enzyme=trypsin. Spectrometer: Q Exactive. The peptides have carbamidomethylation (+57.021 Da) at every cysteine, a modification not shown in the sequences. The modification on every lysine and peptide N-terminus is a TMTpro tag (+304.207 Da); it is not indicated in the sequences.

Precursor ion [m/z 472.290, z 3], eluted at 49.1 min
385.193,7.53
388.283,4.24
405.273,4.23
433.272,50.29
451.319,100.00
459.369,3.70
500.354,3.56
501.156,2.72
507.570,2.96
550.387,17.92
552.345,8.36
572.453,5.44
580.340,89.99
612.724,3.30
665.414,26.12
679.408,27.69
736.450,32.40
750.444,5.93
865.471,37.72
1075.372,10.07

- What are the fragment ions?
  [(451.319, "y1 +K"), (550.387, "y2 +V"), (665.414, "y3 +D"), (736.450, "y4 +A"), (433.272, "b1 +Q"), (580.340, "b2 +F"), (679.408, "b3 +V"), (750.444, "b4 +A"), (865.471, "b5 +D"), (405.273, "a1"), (552.345, "a2")]

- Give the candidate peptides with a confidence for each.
  QFVADVK
How sure: confident
Next best: none found

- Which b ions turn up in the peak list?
  b1, b2, b3, b4 and b5.

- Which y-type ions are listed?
  y1, y2, y3 and y4.